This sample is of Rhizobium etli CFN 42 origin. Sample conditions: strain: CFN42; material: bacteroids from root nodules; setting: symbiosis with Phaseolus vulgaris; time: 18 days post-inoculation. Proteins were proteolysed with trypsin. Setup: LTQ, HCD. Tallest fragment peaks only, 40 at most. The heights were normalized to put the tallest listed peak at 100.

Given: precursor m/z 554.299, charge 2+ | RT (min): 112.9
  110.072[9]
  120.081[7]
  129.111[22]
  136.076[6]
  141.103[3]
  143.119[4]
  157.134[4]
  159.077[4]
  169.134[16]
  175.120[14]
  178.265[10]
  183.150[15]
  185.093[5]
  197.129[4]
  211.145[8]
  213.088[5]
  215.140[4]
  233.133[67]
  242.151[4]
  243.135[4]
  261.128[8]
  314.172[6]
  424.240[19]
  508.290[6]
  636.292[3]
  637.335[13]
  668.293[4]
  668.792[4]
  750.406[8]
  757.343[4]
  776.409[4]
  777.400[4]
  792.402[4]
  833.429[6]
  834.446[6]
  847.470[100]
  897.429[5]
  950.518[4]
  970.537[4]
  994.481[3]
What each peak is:
ion	m/z
y1	175.12
y4	508.29
y5	637.34
y7	847.47
y7^2+	424.24
b2	261.13
b2-64	197.13
a2	233.13
IP-28 internal	183.15
IP internal	211.15
IE-28 internal	215.14
IE internal	243.14
imm(F)	120.08
Proposed peptide: M[Oxidation]IPIEFVSR (very high, 99%)
Monoisotopic mass: 1106.5794 Da | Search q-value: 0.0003 | Source protein: Chromosome partitioning protein B (parB, Q2K2S4) | Precursor neutral mass: 1106.583 Da